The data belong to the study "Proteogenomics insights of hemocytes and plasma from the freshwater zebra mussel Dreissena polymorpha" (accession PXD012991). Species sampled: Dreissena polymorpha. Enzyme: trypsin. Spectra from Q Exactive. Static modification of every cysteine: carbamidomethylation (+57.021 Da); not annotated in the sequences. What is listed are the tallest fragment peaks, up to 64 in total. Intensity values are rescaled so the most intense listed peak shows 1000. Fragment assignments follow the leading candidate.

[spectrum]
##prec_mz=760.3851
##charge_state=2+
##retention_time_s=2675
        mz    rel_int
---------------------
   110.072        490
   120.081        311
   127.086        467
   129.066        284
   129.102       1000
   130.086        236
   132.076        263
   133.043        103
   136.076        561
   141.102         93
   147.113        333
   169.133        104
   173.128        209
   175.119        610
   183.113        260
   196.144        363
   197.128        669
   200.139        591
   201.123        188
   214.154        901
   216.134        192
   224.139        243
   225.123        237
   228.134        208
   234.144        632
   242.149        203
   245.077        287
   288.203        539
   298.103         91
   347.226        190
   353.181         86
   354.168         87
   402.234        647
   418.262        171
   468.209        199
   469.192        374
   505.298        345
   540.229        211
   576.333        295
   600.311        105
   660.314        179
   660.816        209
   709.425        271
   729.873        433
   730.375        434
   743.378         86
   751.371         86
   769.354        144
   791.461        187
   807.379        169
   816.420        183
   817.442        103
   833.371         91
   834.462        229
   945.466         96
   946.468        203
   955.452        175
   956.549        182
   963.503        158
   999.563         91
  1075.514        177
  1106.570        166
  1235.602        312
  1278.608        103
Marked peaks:
147.11: y1 +K
234.14: y2 +S
347.23: y3 +L
418.26: y4 +A
505.30: y5 +S
576.33: y6 +A
834.46: y8 +SK[Carbamyl]
963.50: y9 +E
1278.61: y12 +EDA
242.15: b2 +QI
129.10: y1-H2O
130.09: y1-NH3
216.13: y2-H2O
817.44: y8-NH3
946.47: y9-NH3
224.14: b2-H2O
225.12: b2-NH3
353.18: b3-H2O
354.17: b3-NH3
468.21: b4-H2O
469.19: b4-NH3
540.23: b5-NH3
214.15: a2
751.37: p-H2O²⁺
Proposed peptides:
1. QIEDAESK[Carbamyl]ASALSK	fairly high
Backbone bonds with an ion: 9 of 13
Measured neutral mass: 1518.756 Da